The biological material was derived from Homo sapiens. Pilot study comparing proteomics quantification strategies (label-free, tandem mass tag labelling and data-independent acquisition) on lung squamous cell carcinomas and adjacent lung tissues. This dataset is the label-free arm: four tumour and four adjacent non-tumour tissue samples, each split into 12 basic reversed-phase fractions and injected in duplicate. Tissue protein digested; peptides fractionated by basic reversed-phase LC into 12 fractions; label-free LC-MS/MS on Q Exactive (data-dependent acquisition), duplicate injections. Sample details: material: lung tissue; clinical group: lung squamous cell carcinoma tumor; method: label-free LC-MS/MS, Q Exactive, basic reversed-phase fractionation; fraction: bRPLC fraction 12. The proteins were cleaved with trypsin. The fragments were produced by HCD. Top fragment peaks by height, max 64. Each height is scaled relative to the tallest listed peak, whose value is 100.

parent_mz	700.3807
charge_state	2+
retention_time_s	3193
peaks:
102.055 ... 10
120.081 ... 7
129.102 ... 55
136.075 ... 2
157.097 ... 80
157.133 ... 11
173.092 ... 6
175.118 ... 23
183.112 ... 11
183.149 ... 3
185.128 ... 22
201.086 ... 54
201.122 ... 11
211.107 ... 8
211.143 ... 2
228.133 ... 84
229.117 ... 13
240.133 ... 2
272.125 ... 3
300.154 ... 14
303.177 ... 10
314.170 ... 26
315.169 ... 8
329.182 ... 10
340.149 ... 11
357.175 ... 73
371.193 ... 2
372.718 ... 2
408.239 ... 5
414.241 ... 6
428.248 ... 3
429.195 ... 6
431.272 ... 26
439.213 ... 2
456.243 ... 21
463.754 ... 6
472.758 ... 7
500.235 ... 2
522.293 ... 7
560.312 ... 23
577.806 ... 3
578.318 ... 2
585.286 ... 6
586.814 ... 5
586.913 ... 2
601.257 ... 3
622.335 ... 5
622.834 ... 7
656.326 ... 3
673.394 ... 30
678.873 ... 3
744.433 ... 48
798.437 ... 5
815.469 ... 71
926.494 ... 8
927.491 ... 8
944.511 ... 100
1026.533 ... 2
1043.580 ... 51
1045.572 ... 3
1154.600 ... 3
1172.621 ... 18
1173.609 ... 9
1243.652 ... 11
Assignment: [Carbamyl]-LAEVEAALEKQR - confident, 99%
Modifications: carbamylation on the N-terminus
Calculated mass: 1398.7467 Da
Precursor error: +0.1 ppm
Bond coverage: 11 of 11
Order not fixed by the main ion series: none
Assigned peaks: 175.118 y1 | 303.177 y2 | 431.272 y3 | 560.312 y4 | 673.394 y5 | 744.433 y6 | 372.718 y6++ | 815.469 y7 | 408.239 y7++ | 944.511 y8 | 472.758 y8++ | 1043.580 y9 | 522.293 y9++ | 1172.621 y10 | 586.814 y10++ | 1243.652 y11 | 622.335 y11++ | 157.097 b1 | 228.133 b2 | 357.175 b3 | 456.243 b4 | 585.286 b5 | 656.326 b6 | 414.241 y3-NH3 | 798.437 y7-NH3 | 926.494 y8-H2O | 927.491 y8-NH3 | 463.754 y8-H2O++ | 577.806 y10-H2O++ | 129.102 a1 | 329.182 a3 | 428.248 a4 | 157.133 int(AL-CO) | 173.092 int(AE-CO) | 185.128 int(AL) | 201.086 int(AE) | 201.122 int(EV-CO) | 211.107 int(EV-H2O) | 229.117 int(EV) | 272.125 int(EAA) | 300.154 int(AEV) | 314.170 int(ALE) | 371.193 int(VEAA) | 429.195 int(AEVE) | 102.055 Imm-E | 622.834 y11++ isotope